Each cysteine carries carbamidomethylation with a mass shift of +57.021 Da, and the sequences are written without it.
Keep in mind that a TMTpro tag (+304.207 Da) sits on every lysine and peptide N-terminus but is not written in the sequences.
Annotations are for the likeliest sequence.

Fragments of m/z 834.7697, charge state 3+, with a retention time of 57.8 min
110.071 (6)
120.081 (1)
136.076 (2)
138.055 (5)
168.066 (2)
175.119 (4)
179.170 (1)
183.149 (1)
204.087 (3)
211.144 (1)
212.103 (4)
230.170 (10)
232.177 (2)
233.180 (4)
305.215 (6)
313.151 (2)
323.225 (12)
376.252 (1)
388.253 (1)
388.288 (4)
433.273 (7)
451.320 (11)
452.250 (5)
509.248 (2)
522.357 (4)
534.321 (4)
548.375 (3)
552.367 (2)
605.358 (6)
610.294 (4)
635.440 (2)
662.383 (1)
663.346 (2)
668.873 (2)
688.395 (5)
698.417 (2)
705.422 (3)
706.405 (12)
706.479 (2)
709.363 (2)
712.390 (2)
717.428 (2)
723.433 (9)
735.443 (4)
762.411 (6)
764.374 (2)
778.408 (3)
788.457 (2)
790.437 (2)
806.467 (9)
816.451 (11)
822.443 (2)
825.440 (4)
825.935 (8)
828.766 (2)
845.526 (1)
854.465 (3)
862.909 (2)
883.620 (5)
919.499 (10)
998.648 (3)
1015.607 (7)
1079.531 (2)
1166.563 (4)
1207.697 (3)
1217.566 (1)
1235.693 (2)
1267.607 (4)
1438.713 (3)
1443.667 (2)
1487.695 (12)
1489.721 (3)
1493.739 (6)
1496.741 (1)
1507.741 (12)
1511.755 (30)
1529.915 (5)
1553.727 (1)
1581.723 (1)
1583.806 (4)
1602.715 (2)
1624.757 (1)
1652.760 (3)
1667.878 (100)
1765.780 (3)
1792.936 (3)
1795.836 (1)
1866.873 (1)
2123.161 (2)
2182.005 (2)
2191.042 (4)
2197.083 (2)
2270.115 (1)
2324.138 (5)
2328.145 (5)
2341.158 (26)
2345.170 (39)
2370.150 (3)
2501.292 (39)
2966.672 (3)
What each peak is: y1 175.119; y4 509.248; y5 610.294; y6 709.363; y7 822.443; y8 919.499; y9 1079.531; y10 1166.563; y11 1267.607; y13 1487.695; y14 1602.715; y15 1765.780; b3 1015.607; b5 1235.693; b6^2+ 668.873; b7^2+ 712.390; b8 1583.806; a5 1207.697; p-H2O^3+ 828.766; immonium Y 136.076; whole tag 305.215
Possible sequences:
#1 KYDGYTSCPLVTGYNR: very likely
Chemical formula: C99[13C]14H174N24[15N]4O33S; Theoretical neutral mass: 2501.2870 Da; Matched intensity: 14%; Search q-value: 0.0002; From protein: Sulfide:quinone oxidoreductase, mitochondrial (Sqor, A0A9K3Y7D1); Residues: 372-387; Taxon: Rattus norvegicus; Order not shown by the fragments: G4-Y5, G13-N15

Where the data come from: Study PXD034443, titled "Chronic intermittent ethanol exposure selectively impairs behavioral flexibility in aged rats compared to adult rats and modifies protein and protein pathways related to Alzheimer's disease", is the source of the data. The biological material was derived from Rattus norvegicus. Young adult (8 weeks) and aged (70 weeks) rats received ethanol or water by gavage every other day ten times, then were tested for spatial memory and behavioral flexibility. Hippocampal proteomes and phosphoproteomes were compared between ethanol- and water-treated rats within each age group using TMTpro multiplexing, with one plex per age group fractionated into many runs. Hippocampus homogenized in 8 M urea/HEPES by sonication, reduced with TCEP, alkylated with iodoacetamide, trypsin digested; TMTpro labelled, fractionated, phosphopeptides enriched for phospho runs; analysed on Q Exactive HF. Sample details: material: hippocampus; time: young adult (8 weeks old at start); tmt mix: ethanol gavage and water gavage rats; fraction: 11. The proteins were cleaved with trypsin. Analysis was carried out on Q Exactive HF.